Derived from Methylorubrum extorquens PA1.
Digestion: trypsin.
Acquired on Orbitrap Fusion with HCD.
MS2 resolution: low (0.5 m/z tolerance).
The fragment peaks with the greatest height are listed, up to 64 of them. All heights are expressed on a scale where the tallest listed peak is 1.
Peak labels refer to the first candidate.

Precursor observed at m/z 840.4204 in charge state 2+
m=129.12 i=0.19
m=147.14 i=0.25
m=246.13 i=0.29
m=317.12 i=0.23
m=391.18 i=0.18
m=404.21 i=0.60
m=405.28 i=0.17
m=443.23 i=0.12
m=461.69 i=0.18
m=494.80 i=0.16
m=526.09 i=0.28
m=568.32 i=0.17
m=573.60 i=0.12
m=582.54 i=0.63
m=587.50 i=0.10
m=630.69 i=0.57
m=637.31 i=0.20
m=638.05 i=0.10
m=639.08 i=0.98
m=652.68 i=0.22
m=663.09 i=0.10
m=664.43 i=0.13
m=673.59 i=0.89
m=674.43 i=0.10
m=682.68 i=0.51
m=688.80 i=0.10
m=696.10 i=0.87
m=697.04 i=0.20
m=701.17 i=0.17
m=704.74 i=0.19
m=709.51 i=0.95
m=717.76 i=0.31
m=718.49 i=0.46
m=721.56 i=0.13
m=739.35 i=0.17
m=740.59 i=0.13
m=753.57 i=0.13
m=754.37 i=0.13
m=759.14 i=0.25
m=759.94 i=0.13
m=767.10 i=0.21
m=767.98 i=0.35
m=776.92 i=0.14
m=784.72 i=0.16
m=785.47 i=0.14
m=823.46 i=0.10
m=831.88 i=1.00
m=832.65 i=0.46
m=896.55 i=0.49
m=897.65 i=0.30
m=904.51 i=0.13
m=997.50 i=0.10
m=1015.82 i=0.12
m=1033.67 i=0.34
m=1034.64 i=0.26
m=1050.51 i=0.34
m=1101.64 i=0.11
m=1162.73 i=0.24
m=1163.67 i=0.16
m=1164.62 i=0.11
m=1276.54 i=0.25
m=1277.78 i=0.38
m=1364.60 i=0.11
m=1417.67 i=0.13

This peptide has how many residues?
15 residues long.

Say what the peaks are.
y2 +VK 246.13 | y3 +A 317.12 | y4 +S 404.21 | y6 +LL 630.69 | y8 +HE 896.55 | y9 +H 1033.67 | y12++ +TQQ 696.10 | y13++ +D 753.57 | b4 391.18 | b9 1050.51 | b10++ +L 582.54 | b11 +L 1276.54 | b11++ 639.08 | b12++ +S 682.68 | b13++ +A 717.76 | y1-H2O 129.12 | b8-NH3 904.51 | b13-NH3 1417.67 | y1 or a2 147.14 | precursor-H2O++ 831.88 | y4 isotope 405.28 | y8 isotope 897.65 | y9 isotope 1034.64

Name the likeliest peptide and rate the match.
SSDTQQHHELLSAVK
Posterior probability: 99%

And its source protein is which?
Uncharacterized protein (BK022_04905, A0A1S1PA94), residues 2 to 16.

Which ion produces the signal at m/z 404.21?
The identity of the m/z 404.21 peak is y4: the last 4 residues (SAVK), charge 1+.

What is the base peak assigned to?
Ion: precursor-H2O++. m/z: 831.88. Corresponds to the whole peptide after loss of water.

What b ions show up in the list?
b4, b9, b10, b11, b12 and b13.